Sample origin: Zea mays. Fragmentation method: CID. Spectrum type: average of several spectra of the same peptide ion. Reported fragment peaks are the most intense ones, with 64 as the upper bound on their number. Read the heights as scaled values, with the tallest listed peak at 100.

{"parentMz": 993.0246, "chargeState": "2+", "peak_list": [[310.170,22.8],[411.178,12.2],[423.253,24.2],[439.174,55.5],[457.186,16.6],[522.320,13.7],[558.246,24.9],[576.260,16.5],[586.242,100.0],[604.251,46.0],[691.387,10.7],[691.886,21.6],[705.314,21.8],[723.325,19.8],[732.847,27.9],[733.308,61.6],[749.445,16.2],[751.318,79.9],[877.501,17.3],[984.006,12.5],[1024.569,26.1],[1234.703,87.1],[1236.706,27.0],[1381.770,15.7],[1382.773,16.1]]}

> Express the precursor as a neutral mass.
From (m/z − 1.00728) × 2 we get 1984.035 Da.

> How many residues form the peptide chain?
Residue count: 16.

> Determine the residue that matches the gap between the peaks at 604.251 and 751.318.
The distance between the peaks is 147.067, which fits the residue mass of phenylalanine (F), 147.068.

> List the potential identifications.
EPTEFFPIFQNLVIYK (0.99)

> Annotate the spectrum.
310.17 y2, 423.25 y3, 439.17 b4-H2O, 457.19 b4, 522.32 y4, 576.26 a5, 586.24 b5-H2O, 604.25 b5, 691.39 y11^2, 723.33 a6, 733.31 b6-H2O, 749.45 y6, 751.32 b6, 877.50 y7, 984.01 prec-H2O^2, 1024.57 y8, 1234.70 y10, 1381.77 y11, 1382.77 y11+i

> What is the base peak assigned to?
The signal at m/z 586.242 corresponds to b5-H2O, namely the first 5 residues (EPTEF), charge 1+ after loss of water.

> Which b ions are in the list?
b4, b5 and b6.

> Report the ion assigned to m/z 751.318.
m/z 751.318 represents b6, namely the first 6 residues (EPTEFF), charge 1+.

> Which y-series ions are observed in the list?
y2, y3, y4, y6, y7, y8, y10 and y11.